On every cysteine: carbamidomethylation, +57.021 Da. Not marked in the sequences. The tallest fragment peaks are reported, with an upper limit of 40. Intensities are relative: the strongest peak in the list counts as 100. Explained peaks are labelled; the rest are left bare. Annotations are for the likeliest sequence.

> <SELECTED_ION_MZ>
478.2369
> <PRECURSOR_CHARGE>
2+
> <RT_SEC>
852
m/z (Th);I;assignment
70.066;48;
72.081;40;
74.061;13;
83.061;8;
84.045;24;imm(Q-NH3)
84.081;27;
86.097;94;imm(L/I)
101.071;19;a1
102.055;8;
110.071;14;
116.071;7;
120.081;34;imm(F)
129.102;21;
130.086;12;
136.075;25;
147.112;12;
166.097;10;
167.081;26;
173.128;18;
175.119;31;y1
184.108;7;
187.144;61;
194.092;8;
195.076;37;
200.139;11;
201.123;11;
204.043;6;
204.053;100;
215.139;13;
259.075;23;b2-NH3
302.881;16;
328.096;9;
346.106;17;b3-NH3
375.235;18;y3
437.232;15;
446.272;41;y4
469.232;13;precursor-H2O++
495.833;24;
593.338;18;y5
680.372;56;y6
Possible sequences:
- QM[+15.9949]SFASIR	99%
Molecular formula: C40H66N12O13S | Precursor error: -0.1 ppm | Intensity explained: 39% | Bonds covered: 5 of 7 | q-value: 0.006 | Observed mass: 954.459 Da | Order taken from the database: Q1-M2, S6-I7

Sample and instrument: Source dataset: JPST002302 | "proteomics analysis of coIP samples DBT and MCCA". Source species: Mus musculus. Experimental condition: genotype: wild type; treatment: IgG control pull-down. The digesting enzyme was trypsin. Spectra from Q Exactive, fragmentation method HCD.